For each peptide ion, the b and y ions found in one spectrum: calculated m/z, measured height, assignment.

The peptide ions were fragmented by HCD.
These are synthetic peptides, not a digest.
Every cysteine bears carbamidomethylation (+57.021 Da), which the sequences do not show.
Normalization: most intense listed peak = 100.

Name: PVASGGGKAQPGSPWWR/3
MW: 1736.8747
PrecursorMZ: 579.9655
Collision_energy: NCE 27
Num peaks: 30
175.12 2 y1+
197.13 27 b2+
268.17 10 b3+
322.67 2 y4++
355.20 3 b4+
361.20 1 y2+
363.20 1 b9++
412.22 1 b5+
427.23 4 b10++
443.22 9 y7++
526.26 1 b7+
547.28 1 y3+
547.78 1 b13++
606.82 1 y10++
635.33 1 y11++
644.33 7 y4+
654.36 1 b8+
663.84 3 y12++
692.35 13 y13++
725.39 1 b9+
731.36 3 y5+
735.87 25 y14++
771.38 100 y15++
788.38 3 y6+
820.92 17 y16++
853.45 4 b10+
885.44 31 y7+
1013.50 4 y8+
1084.53 5 y9+
1094.56 1 b13+

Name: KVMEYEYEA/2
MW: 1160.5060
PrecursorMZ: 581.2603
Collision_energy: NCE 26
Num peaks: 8
219.10 13 y2+
359.21 10 b3+
382.16 4 y3+
488.25 10 b4+
651.32 14 b5+
780.36 92 b6+
943.42 100 b7+
1072.47 21 b8+

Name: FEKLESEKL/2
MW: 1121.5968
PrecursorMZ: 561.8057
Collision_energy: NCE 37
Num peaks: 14
132.10 22 y1+
260.20 100 y2+
277.12 46 b2+
389.24 12 y3+
405.21 21 b3+
476.27 43 y4+
518.30 47 b4+
605.31 71 y5+
647.34 19 b5+
718.40 65 y6+
734.37 17 b6+
846.49 62 y7+
863.41 12 b7+
975.54 19 y8+